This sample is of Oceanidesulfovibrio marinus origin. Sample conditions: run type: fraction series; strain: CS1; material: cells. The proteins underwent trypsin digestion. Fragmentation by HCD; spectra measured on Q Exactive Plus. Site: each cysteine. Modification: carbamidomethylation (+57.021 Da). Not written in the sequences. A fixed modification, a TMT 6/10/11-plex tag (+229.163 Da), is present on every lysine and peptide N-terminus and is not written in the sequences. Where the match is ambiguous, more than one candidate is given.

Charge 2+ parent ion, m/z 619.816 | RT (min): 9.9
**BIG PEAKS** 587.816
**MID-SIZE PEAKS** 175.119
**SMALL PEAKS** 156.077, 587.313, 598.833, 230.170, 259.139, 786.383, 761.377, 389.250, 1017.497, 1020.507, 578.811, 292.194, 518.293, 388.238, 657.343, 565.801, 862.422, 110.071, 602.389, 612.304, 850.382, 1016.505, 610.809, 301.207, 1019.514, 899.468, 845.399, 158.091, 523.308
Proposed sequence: M[Oxidation]TNEEITR
Confidence: fairly high, 90%
Molecular formula: C47[13C]4H88N13[15N]O19S; Backbone bonds with an ion: 5 of 7; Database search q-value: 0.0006; Taxon: Oceanidesulfovibrio marinus; Observed mass: 1237.617 Da
Fragment matches: y1-NH3 = 158.091, y1 = 175.119, tag ion = 230.170, y2-NH3 = 259.139, y3 = 389.250, y4 = 518.293, precursor-CH4SO^2 = 587.816, precursor-H2O^2 = 610.809, b4-CH4SO = 657.343, y6 = 761.377, b5-CH4SO = 786.383, y7-NH3 = 845.399, b5 = 850.382, y7 = 862.422, b6-CH4SO = 899.468